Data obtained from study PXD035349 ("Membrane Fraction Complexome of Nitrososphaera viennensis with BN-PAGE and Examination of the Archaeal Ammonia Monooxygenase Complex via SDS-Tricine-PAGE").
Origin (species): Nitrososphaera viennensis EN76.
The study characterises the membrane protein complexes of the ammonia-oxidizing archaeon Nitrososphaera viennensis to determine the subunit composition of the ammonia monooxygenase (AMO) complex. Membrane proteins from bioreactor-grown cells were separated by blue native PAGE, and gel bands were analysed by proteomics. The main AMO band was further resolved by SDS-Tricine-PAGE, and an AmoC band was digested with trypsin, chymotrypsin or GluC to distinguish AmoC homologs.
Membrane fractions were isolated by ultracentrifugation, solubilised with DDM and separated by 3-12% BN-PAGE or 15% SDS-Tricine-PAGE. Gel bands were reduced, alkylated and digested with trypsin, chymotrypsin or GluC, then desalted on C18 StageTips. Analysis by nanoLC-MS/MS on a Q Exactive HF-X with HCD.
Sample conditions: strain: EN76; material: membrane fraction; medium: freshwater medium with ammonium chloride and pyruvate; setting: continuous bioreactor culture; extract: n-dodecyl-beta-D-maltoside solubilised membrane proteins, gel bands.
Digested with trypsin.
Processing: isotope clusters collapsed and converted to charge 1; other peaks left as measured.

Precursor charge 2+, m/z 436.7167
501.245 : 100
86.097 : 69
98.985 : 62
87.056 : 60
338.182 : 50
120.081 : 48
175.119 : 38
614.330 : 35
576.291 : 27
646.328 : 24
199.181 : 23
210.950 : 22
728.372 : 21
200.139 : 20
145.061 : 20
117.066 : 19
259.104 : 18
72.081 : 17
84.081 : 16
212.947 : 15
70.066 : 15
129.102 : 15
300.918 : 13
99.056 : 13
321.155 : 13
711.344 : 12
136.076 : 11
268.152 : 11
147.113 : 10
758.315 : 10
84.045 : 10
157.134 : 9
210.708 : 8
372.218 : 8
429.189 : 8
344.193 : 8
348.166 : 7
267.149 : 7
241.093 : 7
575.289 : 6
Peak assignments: 86.097 [imm(L/I)] | 87.056 [imm(N)] | 117.066 [a_2] | 136.076 [imm(Y)] | 145.061 [b_2] | 175.119 [y_1] | 241.093 [b_3-H2O] | 259.104 [b_3] | 321.155 [y_2-NH3] | 338.182 [y_2] | 501.245 [y_3] | 614.330 [y_4] | 711.344 [y_5-NH3] | 728.372 [y_5]
Top candidate: GSNIYYR
Match probability: 99%
Formula: C39H57N11O12
Error: +0.0 ppm
Share of listed intensity explained: 52%
Backbone bonds with an ion: 5 of 6
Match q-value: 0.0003
Species: Nitrososphaera viennensis
Measured neutral mass: 871.419 Da